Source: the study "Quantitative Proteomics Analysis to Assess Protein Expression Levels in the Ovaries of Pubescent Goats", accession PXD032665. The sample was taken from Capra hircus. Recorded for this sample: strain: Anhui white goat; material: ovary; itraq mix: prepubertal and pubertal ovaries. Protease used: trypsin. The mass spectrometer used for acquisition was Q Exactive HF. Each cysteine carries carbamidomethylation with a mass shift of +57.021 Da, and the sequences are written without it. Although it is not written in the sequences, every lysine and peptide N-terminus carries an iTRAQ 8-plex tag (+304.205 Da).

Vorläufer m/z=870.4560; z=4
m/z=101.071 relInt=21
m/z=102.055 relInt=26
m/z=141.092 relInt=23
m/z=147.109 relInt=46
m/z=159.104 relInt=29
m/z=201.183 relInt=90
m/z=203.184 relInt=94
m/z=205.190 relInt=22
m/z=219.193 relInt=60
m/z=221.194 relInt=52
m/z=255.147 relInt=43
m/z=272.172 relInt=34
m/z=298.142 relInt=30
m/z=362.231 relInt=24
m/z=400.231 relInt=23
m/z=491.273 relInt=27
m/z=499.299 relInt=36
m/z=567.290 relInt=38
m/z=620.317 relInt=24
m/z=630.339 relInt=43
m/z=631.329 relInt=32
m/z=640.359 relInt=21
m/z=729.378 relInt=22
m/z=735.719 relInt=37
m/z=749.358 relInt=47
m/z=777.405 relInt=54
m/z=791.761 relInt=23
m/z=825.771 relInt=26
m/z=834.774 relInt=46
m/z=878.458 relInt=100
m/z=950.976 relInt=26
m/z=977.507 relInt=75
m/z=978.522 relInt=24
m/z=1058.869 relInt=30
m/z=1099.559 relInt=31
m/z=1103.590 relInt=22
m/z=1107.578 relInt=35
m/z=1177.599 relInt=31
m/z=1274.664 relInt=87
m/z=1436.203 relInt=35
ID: GEEELDRQPVGKEEPAEVTFMVQPR (confidence 99%)
Molecular formula: C137[13C]14H244N40[15N]2O49S
Backbone bonds with an ion: 17 of 24
From protein: Intercellular adhesion molecule 1 (ICAM1, A0A452ETY7)
Position in protein: 152-176
Protein's organism: Capra hircus
Order taken from the database: L5-R7, P9-V10, G11-E14, P24-R25
Interpreted peaks: 101.07: Imm-Q; 102.06: Imm-E; 255.15: y2-17; 272.17: y2; 298.14: internal-EPA; 362.23: b1; 400.23: y3; 491.27: b2; 499.30: y4; 567.29: b7^2; 620.32: b3; 630.34: y5; 631.33: b8^2; 729.38: b10^2; 735.72: b14^3; 749.36: b4; 777.41: y6; 791.76: b16^3; 834.77: b17^3; 878.46: y7; 977.51: y8; 1177.60: y10; 1274.66: y11